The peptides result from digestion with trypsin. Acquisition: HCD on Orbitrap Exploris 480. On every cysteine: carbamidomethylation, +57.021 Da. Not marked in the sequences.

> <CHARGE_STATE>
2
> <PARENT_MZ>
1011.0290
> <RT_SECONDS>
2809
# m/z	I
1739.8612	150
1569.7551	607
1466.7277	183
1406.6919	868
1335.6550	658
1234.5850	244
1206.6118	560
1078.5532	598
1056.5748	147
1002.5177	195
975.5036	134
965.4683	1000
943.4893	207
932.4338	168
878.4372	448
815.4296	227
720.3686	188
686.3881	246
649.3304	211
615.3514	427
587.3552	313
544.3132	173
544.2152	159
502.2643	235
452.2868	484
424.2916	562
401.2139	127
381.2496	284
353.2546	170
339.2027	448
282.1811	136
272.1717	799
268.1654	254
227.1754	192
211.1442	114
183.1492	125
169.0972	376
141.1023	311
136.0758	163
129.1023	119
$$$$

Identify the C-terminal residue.
Arginine (R)

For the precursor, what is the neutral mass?
Applying (m/z − 1.00728) × 2 yields 2020.043 Da.

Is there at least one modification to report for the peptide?
None to report.

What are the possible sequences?
APLGLYAEQLSGTAFTEPR
ID confidence: strong
Other candidates: none in contention

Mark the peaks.
136.0758 → imm. Y
141.1023 → a2
169.0972 → b2
183.1492 → int. PL-28
211.1442 → int. PL
268.1654 → int. PLG
272.1717 → y2
282.1811 → b3
339.2027 → b4
381.2496 → int. PLGL
401.2139 → y3
424.2916 → a5
452.2868 → b5
502.2643 → y4
544.3132 → int. PLGLY
587.3552 → a6
615.3514 → b6
649.3304 → y5
686.3881 → b7
720.3686 → y6
815.4296 → b8
878.4372 → y8
943.4893 → b9
965.4683 → y9
975.5036 → y18(2+)
1056.5748 → b10
1078.5532 → y10
1206.6118 → y11
1335.6550 → y12
1406.6919 → y13
1569.7551 → y14
1739.8612 → y16

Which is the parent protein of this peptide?
Homogentisate 1,2-dioxygenase (hmgA, A0ABY3GUT5, Streptomyces albidoflavus), residues 40 to 58.

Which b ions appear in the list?
b2, b3, b4, b5, b6, b7, b8, b9 and b10.